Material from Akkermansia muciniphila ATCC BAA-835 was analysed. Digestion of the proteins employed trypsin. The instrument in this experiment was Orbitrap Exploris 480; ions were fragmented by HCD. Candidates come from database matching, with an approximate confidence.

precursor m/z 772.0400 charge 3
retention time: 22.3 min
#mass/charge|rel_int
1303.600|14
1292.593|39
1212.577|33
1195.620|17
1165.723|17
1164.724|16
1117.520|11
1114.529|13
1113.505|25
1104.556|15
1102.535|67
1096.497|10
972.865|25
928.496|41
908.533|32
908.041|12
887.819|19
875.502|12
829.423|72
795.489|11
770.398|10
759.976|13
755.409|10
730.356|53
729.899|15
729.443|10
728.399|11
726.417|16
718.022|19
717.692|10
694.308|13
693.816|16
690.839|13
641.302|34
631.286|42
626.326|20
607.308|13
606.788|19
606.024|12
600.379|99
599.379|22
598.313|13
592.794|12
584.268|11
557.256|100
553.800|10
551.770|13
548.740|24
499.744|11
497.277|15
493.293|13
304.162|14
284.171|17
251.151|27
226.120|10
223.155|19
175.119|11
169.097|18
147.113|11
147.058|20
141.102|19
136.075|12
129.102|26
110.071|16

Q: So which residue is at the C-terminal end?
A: K, that is, lysine.

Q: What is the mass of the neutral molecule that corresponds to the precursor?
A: 2313.098 Da, where the mass equals 3 times (m/z − 1.00728).

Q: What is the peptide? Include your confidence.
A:
* KGHAVNYNNDVC(pam)VVVSMEHK (prob. 90%)

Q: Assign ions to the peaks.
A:
- 557.26: b10++
- 829.42: y7
- 1102.54: y9
- 730.36: y6
- 631.29: y5
- 928.50: y8
- 1212.58: b11
- 129.10: y1-H2O
- 1113.51: b10
- 548.74: b10-NH3++
- 606.79: b11++
- 169.10: b2-NH3
- 284.17: y2
- 693.82: b12++
- 110.07: imm. H
- 493.29: b5
- 551.77: y9++
- 136.08: imm. Y
- 592.79: y10-NH3++
- 499.74: b9++
- 147.11: y1
- 770.40: b7

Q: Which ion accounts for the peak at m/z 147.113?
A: The ion y1 accounts for m/z 147.113: the last residue (K), charge 1+.

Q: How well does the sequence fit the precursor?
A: We calculate m/z 772.0404, so the error is -0.5 ppm.

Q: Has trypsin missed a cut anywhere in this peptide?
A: Uncut after K1; total 1.

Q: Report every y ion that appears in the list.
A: y1, y2, y5, y6, y7, y8 and y9.